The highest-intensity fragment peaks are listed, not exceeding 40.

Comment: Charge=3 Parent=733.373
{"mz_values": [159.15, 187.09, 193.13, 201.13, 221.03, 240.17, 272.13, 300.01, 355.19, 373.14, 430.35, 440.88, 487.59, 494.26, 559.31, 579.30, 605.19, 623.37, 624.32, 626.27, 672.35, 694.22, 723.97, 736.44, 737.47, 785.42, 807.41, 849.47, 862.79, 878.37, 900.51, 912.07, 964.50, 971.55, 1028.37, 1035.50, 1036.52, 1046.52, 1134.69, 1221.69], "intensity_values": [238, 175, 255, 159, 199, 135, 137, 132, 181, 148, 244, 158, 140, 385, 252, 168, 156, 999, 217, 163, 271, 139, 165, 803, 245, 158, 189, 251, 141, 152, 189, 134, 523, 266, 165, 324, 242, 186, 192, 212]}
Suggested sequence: GYTN[Deamidated]WAIGLSVADLIESM[Oxidation]LK
Confidence: fairly high
Next best: nothing close
PTMs: deamidation on N4 and oxidation on M18
Formula: C99H156N22O32S
Monoisotopic mass: 2197.0977 Da
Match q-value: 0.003
Residues the ladder does not order: G1-Y2, T3-A6, G8-L9, S17-K20
Peak annotations:
imm(W)	159.15
a(2)	193.13
b(2)	221.03
y(4)	494.26
y(5)	623.37
y(5) M+1	624.32
b(6)	694.22
y(6)	736.44
y(6) M+1	737.47
b(7)	807.41
y(7)	849.47
y(8)	964.50
y(9)	1035.50
y(9) M+1	1036.52
b(10)-H2O	1046.52
y(10)	1134.69
y(11)	1221.69

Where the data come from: Species listed for the study: Homo sapiens and Mus musculus. Recorded for this sample: extract: in-gel tryptic digest. Cleavage enzyme: trypsin. Fragmentation by HCD; spectra measured on Orbitrap Fusion Lumos. Expect fragment mass errors of up to 0.5 m/z.